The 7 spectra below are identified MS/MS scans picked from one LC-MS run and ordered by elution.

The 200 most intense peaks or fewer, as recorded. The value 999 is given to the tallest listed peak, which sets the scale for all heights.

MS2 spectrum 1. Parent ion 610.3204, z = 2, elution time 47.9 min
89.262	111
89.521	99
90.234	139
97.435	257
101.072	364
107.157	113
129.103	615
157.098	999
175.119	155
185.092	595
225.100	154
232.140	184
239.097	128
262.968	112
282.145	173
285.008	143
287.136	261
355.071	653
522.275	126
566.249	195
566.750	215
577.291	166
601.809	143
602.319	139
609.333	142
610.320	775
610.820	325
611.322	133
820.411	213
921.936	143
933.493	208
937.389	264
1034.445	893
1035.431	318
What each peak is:
101.072  imm(Q)
175.119  y1
287.136  b3
522.275  y9-H2O(2+)
577.291  y5
601.809  precursor-NH3(2+)
820.411  y7
933.493  y8
Top hit: SAQLKDTTAER (fairly confident, 90%)
Modified residues: none
Calculated monoisotopic mass: 1218.6204 Da
Order not fixed by the main ion series: S1-Q3, K5-D6, T7-E10

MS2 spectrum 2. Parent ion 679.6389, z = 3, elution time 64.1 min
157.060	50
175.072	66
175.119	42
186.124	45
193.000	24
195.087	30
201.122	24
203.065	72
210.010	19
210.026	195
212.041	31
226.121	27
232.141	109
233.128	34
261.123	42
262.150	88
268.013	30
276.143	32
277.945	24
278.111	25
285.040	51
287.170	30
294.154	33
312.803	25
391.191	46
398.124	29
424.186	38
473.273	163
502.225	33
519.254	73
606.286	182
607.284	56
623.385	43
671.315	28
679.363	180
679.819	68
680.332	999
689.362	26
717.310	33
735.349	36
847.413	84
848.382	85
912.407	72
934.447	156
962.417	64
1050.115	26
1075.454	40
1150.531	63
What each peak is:
175.072  a2
175.119  y1
203.065  b2
262.150  y2
287.170  internal TGK
391.191  y3
424.186  internal PYY
502.225  y4-NH3
519.254  y4
606.286  y5
607.284  y5 iso1
717.310  y6-NH3
848.382  y7
912.407  b8
962.417  y8
1075.454  b9
Top hit: SDTGKPYYYNNQSQESR (confident, 99%)
Modified residues: none
Calculated monoisotopic mass: 2035.8872 Da
Order not fixed by the main ion series: S1-D2, T3-Y8, N11-Q12

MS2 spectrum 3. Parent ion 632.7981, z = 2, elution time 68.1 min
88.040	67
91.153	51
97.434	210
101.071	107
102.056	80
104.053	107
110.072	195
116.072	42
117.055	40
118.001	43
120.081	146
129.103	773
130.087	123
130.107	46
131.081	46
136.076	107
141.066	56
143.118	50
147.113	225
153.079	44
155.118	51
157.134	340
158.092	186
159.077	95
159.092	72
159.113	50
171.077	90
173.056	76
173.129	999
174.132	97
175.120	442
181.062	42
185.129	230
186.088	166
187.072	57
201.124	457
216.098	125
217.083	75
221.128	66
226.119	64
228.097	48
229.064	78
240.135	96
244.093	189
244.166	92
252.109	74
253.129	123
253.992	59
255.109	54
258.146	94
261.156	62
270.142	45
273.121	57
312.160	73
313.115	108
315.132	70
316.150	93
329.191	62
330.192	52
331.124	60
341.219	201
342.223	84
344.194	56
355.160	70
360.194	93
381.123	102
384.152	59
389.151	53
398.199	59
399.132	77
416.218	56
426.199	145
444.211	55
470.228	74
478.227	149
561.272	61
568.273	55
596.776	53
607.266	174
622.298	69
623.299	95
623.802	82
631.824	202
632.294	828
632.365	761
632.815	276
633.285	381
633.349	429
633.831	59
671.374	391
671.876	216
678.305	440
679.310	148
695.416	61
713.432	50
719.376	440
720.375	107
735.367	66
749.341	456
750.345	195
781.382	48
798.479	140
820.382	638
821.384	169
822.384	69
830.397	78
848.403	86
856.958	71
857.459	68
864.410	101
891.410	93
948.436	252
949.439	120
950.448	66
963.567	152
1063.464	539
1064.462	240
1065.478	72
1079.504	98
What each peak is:
101.071  imm(Q)
102.056  imm(E)
104.053  imm(M)
129.103  y1-H2O
130.087  y1-NH3
130.107  y1-H2O iso1
147.113  y1
158.092  a2
186.088  b2
255.109  b3-H2O
258.146  y2-NH3
273.121  b3
384.152  b4-NH3
622.298  y5
735.367  y6
864.410  y7
1079.504  y9
Top hit: NASQELSMEQK (fairly confident, 90%)
Modified residues: none
Calculated monoisotopic mass: 1263.5765 Da
Order not fixed by the main ion series: N1-A2, S7-Q10
Likely also present: SLDGAAAAESTDR/2 at m/z 632.29, with y1 175.120, b2 201.124, b3 316.150, b5 444.211, y4 478.227, y5 607.266, y6 678.305, y7 749.341, y8 820.382, y10 948.436, y11 1063.464

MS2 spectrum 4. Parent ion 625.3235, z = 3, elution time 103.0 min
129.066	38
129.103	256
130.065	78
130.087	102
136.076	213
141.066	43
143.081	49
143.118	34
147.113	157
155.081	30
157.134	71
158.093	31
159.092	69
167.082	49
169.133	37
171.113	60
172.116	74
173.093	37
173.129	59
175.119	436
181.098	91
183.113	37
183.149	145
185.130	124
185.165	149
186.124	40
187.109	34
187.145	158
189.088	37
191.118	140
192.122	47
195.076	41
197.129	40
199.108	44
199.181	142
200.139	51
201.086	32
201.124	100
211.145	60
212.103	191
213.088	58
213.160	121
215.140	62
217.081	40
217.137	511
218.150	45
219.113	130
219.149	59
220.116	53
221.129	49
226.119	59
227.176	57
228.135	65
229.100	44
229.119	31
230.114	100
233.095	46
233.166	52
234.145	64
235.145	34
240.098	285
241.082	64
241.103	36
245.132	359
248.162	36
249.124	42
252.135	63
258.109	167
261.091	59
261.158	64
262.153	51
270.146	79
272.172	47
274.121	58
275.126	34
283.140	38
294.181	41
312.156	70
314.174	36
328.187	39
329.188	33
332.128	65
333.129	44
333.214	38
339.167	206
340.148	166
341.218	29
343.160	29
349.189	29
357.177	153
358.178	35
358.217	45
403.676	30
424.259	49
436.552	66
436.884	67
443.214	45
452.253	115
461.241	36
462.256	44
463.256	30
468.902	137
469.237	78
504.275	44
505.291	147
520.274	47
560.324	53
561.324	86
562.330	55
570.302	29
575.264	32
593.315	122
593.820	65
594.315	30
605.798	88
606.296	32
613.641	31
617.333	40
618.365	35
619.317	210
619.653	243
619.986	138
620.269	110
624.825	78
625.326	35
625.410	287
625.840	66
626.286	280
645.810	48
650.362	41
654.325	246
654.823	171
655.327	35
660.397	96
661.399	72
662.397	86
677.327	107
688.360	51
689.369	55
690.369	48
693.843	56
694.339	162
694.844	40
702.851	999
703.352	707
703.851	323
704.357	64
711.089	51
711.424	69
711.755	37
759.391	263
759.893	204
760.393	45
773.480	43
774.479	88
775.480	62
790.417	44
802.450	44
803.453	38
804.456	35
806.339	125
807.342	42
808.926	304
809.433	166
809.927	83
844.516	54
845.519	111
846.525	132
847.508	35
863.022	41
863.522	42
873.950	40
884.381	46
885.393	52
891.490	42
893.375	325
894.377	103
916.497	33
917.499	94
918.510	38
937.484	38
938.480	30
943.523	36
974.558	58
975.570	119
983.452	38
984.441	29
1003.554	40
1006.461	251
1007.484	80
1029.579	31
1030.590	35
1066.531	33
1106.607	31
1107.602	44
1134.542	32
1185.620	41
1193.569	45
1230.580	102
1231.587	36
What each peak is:
136.076  imm(Y)
158.093  y1-NH3
175.119  y1
219.113  y3(2+)
230.114  a2
240.098  b2-H2O
241.082  b2-NH3
241.103  b2-H2O iso1
258.109  b2
339.167  b3-H2O
340.148  b3-NH3
357.177  b3
358.178  b3 iso1
443.214  y6(2+)
452.253  b4-H2O
520.274  internal PPPID
605.798  y9(2+)
606.296  y9(2+) iso1
619.317  precursor-H2O(3+)
619.653  precursor-H2O(3+) iso1
619.986  precursor-H2O(3+) iso2
645.810  y10-NH3(2+)
654.325  y10(2+)
654.823  y10(2+) iso1
655.327  y10(2+) iso2
693.843  y11-H2O(2+)
694.339  y11-NH3(2+)
694.844  y11-NH3(2+) iso1
702.851  y11(2+)
703.352  y11(2+) iso1
703.851  y11(2+) iso2
704.357  y11(2+) iso3
759.391  y12(2+)
759.893  y12(2+) iso1
760.393  y12(2+) iso2
808.926  y13(2+)
809.433  y13(2+) iso1
937.484  precursor(2+)
1193.569  y9-NH3
Top hit: QEVLPPPIDREYFDR (confident, 99%)
Modified residues: none
Calculated monoisotopic mass: 1872.9370 Da
Order not fixed by the main ion series: Q1-E2, P7-D9, R10-Y12, F13-D14
Likely also present: MLLSWDGGESR/2 at m/z 625.80, with b2 245.132, y2 262.153, b3 358.217, y6 620.269, y7 806.339, y8 893.375, y9 1006.461

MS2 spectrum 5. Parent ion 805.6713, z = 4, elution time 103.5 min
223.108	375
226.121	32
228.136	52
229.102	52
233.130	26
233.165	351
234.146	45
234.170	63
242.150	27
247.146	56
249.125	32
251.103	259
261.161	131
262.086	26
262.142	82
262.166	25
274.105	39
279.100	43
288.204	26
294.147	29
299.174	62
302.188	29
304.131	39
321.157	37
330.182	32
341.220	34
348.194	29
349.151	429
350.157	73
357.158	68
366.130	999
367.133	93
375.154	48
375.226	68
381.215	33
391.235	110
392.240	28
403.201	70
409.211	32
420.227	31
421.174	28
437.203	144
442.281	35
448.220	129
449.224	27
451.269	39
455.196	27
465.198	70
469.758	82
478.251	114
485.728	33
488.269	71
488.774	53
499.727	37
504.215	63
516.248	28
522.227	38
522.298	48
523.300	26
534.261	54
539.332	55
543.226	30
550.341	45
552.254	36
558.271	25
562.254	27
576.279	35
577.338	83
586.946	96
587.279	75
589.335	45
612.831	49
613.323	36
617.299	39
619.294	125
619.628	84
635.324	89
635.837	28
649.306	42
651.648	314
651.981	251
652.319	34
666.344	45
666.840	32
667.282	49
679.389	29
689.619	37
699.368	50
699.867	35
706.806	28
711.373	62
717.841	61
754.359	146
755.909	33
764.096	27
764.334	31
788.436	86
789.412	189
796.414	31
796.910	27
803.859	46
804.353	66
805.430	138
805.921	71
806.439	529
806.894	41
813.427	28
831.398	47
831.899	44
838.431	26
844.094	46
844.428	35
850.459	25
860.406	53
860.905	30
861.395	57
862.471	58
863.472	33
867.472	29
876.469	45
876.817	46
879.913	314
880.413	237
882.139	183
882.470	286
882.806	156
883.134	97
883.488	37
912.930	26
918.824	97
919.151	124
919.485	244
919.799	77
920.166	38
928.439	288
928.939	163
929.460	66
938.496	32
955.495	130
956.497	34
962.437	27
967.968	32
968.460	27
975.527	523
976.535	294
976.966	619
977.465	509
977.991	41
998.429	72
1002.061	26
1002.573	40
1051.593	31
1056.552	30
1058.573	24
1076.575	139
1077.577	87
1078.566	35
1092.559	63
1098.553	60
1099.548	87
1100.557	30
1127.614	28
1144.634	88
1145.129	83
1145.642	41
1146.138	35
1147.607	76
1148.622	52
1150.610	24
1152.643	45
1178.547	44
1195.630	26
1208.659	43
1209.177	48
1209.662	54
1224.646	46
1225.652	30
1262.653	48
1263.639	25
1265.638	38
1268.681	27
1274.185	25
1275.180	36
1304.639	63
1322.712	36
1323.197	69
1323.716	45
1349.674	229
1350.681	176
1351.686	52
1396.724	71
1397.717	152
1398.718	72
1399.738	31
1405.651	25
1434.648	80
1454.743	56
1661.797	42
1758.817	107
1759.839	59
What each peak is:
321.157  a3
349.151  b3
350.157  b3 iso1
391.235  y3
392.240  y3 iso1
420.227  a4
448.220  b4
449.224  b4 iso1
558.271  b5-H2O
576.279  b5
589.335  y5
612.831  y11(2+)
867.472  y16(2+)
882.139  y24(3+)
882.470  y24(3+) iso1
882.806  y24(3+) iso2
883.134  y24(3+) iso3
919.485  y8
1002.061  y18(2+)
1051.593  y19(2+)
1056.552  y9
1144.634  y21(2+)
1145.129  y21(2+) iso1
1208.659  y22(2+)
1224.646  y11
1225.652  y11 iso1
1274.185  y23(2+)
1322.712  y24(2+)
1454.743  b27-H2O(2+)
Top hit: SNFVQPMQGEVIRPPLTTPAHTTQPTPFK (fairly confident, 90%)
Modified residues: none
Calculated monoisotopic mass: 3218.6547 Da
Order not fixed by the main ion series: S1-F3, G9-E10, I12-R13, P14-T18, P19-A20, T22-Q24, P25-T26, P27-K29

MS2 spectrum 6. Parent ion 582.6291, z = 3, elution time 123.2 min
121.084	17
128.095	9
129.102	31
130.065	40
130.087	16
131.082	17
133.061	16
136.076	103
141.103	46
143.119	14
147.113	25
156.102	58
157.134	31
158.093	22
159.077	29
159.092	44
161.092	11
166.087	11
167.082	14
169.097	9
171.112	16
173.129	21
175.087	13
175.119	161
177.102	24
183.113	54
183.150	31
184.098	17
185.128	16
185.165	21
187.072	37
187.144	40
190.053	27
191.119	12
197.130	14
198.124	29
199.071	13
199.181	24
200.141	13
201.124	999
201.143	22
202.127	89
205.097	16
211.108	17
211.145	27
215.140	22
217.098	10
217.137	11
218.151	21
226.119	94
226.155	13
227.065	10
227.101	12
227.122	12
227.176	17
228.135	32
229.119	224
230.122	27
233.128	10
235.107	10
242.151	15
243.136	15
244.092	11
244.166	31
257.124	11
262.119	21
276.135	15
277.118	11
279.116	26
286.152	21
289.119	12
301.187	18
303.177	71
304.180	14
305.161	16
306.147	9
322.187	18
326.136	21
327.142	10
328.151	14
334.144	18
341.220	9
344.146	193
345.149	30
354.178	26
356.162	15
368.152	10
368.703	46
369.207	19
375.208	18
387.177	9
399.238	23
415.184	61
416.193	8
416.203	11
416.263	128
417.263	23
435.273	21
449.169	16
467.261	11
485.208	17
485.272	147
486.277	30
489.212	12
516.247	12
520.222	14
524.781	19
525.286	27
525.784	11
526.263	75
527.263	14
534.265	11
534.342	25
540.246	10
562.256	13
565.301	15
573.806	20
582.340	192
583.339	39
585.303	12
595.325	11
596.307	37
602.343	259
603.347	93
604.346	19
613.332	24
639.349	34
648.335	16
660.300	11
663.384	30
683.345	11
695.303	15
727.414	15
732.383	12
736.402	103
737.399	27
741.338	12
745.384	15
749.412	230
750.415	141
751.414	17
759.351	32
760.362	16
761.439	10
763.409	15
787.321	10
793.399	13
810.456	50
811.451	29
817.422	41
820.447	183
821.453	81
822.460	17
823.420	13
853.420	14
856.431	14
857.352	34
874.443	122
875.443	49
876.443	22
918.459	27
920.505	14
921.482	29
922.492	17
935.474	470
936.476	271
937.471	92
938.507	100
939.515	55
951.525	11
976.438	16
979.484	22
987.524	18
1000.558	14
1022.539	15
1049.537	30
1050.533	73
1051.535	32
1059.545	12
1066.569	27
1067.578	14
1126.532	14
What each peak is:
129.102  y1-H2O
130.087  y1-NH3
147.113  y1
159.092  imm(W)
226.155  y2-H2O
244.166  y2
301.187  y3
356.162  b3-NH3
467.261  y5-H2O
485.208  b4-NH3
485.272  y5
486.277  y5 iso1
595.325  y6-H2O
596.307  y6-NH3
613.332  y6
741.338  b6-H2O
759.351  b6
817.422  y8
856.431  y9-H2O
874.443  y9
875.443  y9 iso1
876.443  y9 iso2
987.524  y10
Top hit: QMIEWALGGFQPSGPK (fairly confident, 90%)
Modified residues: none
Calculated monoisotopic mass: 1744.8607 Da
Order not fixed by the main ion series: Q1-A6, G9-F10, P12-S13

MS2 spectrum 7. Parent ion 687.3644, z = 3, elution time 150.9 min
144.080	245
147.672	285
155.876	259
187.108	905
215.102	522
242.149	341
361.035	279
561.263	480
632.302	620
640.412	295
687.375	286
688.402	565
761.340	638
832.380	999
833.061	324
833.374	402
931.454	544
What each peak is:
187.108  a2
215.102  b2
242.149  internal LQ
561.263  y4
632.302  y5
761.340  y6
832.380  y7
931.454  y8
Top hit: DVLQQLFLTAVAEAEEQR (fairly confident, 90%)
Modified residues: none
Calculated monoisotopic mass: 2059.0586 Da
Order not fixed by the main ion series: D1-V2, L3-A10, E15-R18

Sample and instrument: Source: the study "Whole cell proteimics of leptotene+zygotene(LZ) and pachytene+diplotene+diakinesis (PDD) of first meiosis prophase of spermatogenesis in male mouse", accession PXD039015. The origin of the sample is Mus musculus. The proteins had been digested by trypsin. Tandem mass spectra were obtained on Q Exactive Plus by means of HCD fragmentation.